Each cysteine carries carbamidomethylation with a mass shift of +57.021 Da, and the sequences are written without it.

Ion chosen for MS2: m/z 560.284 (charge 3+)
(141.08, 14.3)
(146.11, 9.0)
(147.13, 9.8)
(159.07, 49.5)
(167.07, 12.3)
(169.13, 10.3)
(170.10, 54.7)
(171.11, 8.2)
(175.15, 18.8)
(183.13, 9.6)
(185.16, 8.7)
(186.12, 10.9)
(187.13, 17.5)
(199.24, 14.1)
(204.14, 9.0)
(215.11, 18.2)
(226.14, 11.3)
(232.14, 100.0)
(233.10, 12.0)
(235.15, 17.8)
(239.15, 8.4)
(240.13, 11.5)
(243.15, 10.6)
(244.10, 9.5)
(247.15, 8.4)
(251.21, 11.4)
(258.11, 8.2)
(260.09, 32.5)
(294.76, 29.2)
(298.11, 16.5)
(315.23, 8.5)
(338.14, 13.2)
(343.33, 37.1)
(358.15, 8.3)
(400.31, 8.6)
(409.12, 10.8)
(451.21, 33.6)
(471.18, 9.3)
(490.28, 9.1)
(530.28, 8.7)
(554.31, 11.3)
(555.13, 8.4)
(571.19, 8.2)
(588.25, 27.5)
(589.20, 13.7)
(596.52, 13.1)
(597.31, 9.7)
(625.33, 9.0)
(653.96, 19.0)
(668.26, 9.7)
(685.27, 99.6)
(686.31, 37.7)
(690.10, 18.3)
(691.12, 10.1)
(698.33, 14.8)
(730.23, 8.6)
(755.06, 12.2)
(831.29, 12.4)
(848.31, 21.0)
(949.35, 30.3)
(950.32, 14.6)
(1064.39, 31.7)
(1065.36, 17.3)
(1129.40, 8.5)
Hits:
#1 CVINKDTYPHLYR (confidence 99%)
Theoretical neutral mass: 1677.8297 Da; Intensity explained: 54%; Cleavages seen: 10 of 12; Precursor neutral mass: 1677.830 Da; Residues whose order the peaks leave open: C1-V2, N4-K5
Fragment ions: 175.15 = y1; 226.14 = y3++; 232.14 = a2; 260.09 = b2; 294.76 = y4++; 338.14 = y2; 343.33 = y5++; 451.21 = y3; 554.31 = prec-H2O+++; 571.19 = y4-NH3; 588.25 = y4; 589.20 = y4 isotope; 653.96 = y10++; 668.26 = y5-NH3; 685.27 = y5; 686.31 = y5 isotope; 730.23 = b6; 831.29 = b7; 848.31 = y6; 949.35 = y7; 950.32 = y7 isotope; 1064.39 = y8; 1065.36 = y8 isotope

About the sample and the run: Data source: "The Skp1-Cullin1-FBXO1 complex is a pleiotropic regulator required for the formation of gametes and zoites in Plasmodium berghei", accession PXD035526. Sampled organism(s): Plasmodium berghei anka. Experimental condition: strain: ANKA; extract: anti-HA co-immunoprecipitation. Fragment masses are of low resolution, good to about 0.5 m/z.